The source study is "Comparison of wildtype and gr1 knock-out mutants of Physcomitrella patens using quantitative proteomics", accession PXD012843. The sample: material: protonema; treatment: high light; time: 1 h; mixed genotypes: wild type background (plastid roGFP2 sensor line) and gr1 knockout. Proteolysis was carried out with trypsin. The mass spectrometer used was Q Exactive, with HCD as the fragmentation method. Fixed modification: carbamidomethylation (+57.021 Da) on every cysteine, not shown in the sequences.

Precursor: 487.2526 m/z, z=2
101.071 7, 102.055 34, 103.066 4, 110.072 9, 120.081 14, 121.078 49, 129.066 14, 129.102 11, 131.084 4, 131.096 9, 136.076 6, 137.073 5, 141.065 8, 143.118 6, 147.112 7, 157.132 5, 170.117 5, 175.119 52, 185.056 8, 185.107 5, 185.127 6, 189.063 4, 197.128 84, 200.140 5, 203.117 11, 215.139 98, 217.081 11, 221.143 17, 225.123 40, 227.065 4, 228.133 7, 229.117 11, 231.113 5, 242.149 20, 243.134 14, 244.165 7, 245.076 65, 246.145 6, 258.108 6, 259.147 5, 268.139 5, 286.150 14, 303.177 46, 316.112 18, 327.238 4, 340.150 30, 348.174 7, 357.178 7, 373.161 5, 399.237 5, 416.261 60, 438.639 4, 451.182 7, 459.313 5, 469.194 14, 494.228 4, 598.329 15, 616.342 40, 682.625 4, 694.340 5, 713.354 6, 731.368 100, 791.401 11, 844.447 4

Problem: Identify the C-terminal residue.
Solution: Arginine, symbol R.

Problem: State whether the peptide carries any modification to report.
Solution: None.

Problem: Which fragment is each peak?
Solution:
731.368,y6
215.139,a2
245.076,int. DE
416.261,y3
175.119,y1
303.177,y2
225.123,b2-H2O
616.342,y5
102.055,a1
340.150,b3-H2O
242.149,int. LQ
316.112,int. DEA
598.329,y5-H2O
286.150,y2-NH3
243.134,b2
469.194,b4-H2O
217.081,int. DE-CO
229.117,int. LD
357.178,y6-H2O++
101.071,immonium Q
185.127,int. AL
713.354,y6-H2O
157.132,int. AL-CO
399.237,y3-NH3
844.447,y7
227.065,int. DE-H2O

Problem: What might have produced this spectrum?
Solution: ELDEALQR, 0.99

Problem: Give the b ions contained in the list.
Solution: b2.

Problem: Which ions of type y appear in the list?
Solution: y1, y2, y3, y5, y6 and y7.

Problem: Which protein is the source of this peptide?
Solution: phosphoenolpyruvate carboxylase (LOC112292080, A9SIV3), residues 208 to 215; number of other genes with the same peptide: 3.